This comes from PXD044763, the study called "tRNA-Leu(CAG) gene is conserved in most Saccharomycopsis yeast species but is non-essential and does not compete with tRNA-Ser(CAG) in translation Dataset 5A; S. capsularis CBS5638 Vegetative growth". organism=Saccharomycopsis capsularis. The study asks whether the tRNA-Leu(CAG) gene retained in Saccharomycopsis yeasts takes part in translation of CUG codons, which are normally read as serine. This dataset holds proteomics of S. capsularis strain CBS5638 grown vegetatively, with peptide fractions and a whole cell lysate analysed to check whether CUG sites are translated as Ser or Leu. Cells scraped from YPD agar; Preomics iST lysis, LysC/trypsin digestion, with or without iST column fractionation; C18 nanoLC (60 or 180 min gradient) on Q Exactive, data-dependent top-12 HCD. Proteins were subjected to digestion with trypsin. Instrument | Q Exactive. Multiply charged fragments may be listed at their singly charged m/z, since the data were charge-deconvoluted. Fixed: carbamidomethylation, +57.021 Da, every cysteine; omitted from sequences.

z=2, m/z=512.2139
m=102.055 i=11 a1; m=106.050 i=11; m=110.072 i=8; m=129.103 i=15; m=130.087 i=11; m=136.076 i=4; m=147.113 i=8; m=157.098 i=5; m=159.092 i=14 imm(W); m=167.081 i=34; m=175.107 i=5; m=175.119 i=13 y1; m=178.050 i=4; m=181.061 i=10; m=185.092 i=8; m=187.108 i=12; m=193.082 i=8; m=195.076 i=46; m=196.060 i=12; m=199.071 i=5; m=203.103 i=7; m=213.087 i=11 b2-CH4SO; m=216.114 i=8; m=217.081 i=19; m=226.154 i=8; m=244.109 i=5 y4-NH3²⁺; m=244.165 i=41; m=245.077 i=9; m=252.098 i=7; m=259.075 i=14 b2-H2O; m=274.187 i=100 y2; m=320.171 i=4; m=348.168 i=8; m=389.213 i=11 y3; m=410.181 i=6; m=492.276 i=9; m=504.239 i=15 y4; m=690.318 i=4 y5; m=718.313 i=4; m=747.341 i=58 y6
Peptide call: EM(+15.99)GWDDVR
Match confidence: 0.99
Close rivals: none close
PTMs: oxidation on M2 | Calculated mass: 1022.4127 Da | Matched intensity: 43% | Backbone bonds with an ion: 6 of 7 | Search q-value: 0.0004 | Source protein: ATP-dependent 6-phosphofructokinase (DASC09_037790, A0AAV5QP62)